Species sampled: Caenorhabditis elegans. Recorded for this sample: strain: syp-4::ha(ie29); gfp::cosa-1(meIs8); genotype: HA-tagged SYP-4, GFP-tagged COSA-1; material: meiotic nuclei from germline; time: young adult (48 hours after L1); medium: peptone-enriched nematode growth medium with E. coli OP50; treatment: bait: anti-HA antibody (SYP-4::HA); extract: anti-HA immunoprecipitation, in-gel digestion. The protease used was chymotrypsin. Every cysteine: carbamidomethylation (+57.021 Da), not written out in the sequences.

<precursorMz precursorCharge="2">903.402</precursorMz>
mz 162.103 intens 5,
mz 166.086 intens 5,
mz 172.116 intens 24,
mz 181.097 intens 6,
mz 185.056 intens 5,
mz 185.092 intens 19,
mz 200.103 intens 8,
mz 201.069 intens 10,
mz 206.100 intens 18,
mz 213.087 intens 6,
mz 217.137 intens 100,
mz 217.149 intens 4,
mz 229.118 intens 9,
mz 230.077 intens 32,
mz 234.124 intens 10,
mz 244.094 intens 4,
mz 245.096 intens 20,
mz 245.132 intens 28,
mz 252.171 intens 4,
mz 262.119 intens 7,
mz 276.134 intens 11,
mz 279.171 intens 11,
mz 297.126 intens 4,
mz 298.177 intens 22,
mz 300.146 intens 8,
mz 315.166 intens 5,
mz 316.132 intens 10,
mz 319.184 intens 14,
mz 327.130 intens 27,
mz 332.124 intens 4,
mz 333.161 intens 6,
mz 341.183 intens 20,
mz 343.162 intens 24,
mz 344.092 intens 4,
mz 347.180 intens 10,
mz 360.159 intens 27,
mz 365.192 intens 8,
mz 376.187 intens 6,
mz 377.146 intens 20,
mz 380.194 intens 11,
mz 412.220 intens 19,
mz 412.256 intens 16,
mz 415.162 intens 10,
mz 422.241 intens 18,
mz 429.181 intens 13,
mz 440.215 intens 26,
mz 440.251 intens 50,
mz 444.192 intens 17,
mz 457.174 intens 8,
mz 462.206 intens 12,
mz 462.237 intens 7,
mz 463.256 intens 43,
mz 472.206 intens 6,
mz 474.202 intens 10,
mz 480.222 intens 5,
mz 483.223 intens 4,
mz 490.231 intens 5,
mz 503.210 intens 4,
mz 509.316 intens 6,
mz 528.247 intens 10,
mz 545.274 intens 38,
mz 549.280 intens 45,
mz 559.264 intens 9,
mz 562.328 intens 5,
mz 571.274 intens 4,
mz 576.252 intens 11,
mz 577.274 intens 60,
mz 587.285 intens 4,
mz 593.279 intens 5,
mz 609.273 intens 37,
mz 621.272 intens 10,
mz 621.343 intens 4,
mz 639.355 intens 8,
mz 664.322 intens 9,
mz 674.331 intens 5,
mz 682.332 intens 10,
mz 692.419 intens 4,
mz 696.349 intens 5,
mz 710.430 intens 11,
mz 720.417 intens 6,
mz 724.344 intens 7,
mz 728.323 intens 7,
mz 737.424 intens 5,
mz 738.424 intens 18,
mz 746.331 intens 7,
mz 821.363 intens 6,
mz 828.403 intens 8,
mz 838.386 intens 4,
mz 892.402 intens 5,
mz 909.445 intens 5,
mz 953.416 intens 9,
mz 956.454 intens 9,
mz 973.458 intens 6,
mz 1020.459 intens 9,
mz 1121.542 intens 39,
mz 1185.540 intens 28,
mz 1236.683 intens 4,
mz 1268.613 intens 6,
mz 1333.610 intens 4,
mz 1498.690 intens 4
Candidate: MLDNFPDNLHPM[+15.9949]AQF, near certain, 99%
Modified residues: oxidation on M12
Elemental formula: C80H116N20O24S2
Matched intensity: 43%
Cleavages seen: 8 of 14
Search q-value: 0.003
Residues whose order the peaks leave open: M1-L2, P6-D7, N8-L9, P11-Q14
Assignments:
- y(1), 166.086
- a(2), 217.137
- b(2), 245.132
- y(2)-H2O, 276.134
- internal-PM[+15.9949]A, 316.132
- internal-PDN, 327.130
- internal-LDN, 343.162
- b(3), 360.159
- internal-NLH, 365.192
- internal-DNF, 377.146
- internal-PDNL, 440.215
- internal-PM[+15.9949]AQ, 444.192
- b(4)-NH3, 457.174
- b(4), 474.202
- internal-DNLH, 480.222
- internal-LDNF, 490.231
- y(5)-CH4SO, 545.274
- internal-PDNLH, 577.274
- y(10) 2+, 593.279
- y(5), 609.273
- b(5), 621.272
- internal-PDNLHP, 674.331
- y(6)-CH4SO, 682.332
- y(6), 746.331
- y(8), 973.458
- y(10)-CH4SO, 1121.542
- y(10), 1185.540
- y(11)-CH4SO, 1268.613